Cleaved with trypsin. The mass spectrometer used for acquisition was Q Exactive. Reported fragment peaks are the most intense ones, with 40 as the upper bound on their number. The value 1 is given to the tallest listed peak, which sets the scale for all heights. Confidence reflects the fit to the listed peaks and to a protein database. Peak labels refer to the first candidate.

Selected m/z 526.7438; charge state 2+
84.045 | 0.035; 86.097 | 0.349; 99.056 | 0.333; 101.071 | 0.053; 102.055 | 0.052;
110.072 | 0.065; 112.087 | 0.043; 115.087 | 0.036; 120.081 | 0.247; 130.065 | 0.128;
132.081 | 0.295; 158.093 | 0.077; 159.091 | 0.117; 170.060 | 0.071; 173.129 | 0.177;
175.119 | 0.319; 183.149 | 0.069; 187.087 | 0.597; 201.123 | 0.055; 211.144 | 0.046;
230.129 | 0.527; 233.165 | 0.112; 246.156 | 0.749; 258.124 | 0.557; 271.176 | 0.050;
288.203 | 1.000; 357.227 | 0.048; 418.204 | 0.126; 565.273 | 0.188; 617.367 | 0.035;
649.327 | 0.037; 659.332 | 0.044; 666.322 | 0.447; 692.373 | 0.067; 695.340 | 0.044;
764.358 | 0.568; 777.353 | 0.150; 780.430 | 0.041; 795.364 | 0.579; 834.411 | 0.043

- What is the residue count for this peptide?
  The peptide is 9 residues long.

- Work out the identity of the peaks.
  175.119: y1 +R
246.156: y2 +A
418.204: y4 +GD
565.273: y5 +F
666.322: y6 +T
795.364: y7 +E
258.124: b2 +AW
158.093: y1-NH3
777.353: y7-H2O
230.129: a2
84.045: imm(E-H2O)
102.055: imm(E)
112.087: imm(R-NH3)
120.081: imm(F)
159.091: imm(W)

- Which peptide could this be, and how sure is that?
  AWETFGDAR (99%)

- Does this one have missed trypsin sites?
  None present.